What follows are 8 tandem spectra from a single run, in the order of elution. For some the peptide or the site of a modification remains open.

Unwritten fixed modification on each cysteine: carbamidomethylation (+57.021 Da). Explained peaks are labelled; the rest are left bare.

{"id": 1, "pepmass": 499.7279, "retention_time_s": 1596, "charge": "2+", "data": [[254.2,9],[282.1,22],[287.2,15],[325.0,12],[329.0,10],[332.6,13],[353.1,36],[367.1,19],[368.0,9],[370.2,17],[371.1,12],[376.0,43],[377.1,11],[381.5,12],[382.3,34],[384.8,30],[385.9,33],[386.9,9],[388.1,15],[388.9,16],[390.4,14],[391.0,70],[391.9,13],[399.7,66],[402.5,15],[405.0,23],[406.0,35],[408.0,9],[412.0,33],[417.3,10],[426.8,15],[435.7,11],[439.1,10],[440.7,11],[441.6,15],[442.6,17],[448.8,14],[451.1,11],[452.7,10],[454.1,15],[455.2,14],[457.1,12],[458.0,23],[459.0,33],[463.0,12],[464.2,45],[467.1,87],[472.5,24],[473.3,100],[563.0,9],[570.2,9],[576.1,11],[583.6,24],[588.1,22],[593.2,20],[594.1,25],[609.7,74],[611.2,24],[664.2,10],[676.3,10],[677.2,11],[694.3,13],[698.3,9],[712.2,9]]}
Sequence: no confident match
Neutral mass: 997.441 Da

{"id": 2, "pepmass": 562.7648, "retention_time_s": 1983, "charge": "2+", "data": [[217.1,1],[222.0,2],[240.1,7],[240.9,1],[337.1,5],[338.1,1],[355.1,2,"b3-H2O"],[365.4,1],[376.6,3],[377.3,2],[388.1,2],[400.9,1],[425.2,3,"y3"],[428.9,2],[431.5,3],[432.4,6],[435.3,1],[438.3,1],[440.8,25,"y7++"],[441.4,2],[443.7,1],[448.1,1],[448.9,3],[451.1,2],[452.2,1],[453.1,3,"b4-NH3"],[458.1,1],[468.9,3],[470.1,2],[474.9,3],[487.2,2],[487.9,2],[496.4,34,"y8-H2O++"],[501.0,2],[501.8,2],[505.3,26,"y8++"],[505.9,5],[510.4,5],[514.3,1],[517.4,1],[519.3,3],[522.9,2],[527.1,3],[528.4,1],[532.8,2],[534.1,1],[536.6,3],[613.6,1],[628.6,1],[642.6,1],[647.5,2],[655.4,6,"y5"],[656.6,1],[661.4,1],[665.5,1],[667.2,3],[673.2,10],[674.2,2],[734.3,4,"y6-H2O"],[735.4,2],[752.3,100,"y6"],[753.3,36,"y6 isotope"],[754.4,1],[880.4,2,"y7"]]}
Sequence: DEKPTERYS
Certainty: secure
Modifications: none
Source protein: 26S proteasome regulatory subunit 6A (tbp1, O14126)
Residues: 177-185
Neutral mass: 1123.515 Da

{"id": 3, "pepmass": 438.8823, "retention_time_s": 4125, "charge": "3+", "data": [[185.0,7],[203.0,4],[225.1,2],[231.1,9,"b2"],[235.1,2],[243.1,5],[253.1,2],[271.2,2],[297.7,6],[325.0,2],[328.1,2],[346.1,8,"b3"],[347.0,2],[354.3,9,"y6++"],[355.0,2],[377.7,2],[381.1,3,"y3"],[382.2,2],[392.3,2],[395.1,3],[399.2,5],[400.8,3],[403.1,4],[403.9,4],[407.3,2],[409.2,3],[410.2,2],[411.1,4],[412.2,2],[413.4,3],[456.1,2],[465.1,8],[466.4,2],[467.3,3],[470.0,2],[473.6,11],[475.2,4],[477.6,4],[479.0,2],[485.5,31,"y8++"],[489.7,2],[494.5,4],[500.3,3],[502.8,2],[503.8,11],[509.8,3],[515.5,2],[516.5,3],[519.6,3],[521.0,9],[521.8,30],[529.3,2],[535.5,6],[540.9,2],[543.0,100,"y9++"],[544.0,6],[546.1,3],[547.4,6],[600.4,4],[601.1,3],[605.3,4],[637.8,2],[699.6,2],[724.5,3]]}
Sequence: DDDVYIRGFSK
Certainty: probable
Modifications: none
Source protein: Vigilin 1 (vgl1, O59810)
Residues: 707-717
Neutral mass: 1313.625 Da

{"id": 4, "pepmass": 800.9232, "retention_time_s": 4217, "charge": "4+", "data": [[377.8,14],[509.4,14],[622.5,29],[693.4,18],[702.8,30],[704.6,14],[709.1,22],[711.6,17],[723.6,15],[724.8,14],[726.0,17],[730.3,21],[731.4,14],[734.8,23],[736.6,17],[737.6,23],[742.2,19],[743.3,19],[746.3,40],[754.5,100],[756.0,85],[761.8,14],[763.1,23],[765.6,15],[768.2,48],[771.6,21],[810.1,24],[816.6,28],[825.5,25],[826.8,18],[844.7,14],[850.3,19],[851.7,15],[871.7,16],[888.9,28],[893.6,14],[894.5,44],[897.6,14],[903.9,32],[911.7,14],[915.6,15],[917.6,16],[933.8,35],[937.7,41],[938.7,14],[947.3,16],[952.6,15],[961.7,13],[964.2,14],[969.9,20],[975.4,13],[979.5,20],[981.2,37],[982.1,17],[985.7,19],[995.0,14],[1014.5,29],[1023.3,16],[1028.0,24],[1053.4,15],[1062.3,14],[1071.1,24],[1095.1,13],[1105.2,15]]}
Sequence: unidentified
Neutral mass: 3199.664 Da

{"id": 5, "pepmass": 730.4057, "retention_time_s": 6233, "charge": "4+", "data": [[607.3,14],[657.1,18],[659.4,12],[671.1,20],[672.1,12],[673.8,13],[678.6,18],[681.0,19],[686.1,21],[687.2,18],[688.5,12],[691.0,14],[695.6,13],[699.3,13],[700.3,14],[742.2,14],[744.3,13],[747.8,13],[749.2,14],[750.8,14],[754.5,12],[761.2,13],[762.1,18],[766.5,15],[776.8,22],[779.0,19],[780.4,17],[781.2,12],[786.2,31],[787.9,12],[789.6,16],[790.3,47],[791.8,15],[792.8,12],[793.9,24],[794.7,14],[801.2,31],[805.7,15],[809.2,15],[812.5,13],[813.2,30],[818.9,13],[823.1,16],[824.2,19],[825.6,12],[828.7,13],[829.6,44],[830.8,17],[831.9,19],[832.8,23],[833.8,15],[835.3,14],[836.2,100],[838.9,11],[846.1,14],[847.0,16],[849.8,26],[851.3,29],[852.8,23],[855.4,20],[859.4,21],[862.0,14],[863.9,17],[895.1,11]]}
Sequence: unknown
Neutral mass: 2917.594 Da

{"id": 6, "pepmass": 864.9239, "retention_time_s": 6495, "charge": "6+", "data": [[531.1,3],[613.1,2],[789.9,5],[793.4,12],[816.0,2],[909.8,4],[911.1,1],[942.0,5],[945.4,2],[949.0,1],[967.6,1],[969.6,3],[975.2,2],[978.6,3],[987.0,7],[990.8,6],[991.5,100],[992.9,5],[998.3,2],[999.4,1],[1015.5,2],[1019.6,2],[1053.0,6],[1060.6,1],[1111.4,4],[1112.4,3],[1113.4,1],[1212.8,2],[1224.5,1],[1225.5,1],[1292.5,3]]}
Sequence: not identified
Neutral mass: 5183.500 Da

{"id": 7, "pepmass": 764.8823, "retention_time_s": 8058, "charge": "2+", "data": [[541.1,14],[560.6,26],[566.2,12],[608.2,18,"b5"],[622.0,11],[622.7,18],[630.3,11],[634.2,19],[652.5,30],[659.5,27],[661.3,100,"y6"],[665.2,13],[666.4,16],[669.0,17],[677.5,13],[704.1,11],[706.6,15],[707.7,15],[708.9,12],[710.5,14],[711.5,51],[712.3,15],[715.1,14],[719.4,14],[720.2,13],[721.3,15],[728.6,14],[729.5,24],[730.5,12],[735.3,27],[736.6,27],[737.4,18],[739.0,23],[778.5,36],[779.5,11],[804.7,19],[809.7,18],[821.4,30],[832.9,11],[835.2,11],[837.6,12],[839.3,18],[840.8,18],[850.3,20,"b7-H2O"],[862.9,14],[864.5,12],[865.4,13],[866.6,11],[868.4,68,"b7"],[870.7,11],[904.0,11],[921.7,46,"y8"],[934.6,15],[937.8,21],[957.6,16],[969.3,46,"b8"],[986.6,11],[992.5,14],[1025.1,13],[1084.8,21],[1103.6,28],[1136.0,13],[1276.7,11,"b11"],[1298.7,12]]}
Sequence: DETVYFITPPIFS
Certainty: probable
Modifications: none
Source protein: Ribosome biogenesis protein erb1 (erb1, O74399)
Residues: 471-483
Neutral mass: 1527.750 Da

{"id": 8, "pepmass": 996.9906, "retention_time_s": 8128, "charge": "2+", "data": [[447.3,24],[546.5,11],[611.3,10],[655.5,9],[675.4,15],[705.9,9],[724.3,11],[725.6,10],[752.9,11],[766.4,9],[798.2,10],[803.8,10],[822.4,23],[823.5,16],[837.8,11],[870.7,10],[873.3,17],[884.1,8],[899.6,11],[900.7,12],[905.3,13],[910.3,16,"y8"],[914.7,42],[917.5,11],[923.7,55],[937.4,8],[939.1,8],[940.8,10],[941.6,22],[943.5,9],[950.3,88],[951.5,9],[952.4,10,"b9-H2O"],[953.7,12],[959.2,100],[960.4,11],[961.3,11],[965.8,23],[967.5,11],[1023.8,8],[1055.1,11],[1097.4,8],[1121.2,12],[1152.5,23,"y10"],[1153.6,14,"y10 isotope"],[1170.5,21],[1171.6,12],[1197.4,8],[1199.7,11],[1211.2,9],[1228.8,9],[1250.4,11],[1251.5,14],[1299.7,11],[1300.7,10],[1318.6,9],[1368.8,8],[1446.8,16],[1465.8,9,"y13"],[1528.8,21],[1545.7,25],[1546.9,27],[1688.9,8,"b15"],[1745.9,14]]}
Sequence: DLLGELSLEIENFSQASQ
Certainty: uncertain
Neutral mass: 1991.967 Da

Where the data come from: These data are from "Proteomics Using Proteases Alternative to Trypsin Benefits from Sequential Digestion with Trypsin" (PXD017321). Source organism: Schizosaccharomyces pombe OY26. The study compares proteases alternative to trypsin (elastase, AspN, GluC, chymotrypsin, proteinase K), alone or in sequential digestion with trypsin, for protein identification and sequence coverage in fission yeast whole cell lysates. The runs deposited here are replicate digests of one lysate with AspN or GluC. Sample details: strain: oy26; material: whole cell lysate; extract: in-gel digest with AspN. Enzymatic digestion was performed using Asp-N. Mass spectrometer: LTQ Orbitrap Elite. Fragmentation method: CID. Fragment masses are of low resolution, good to about 0.5 m/z.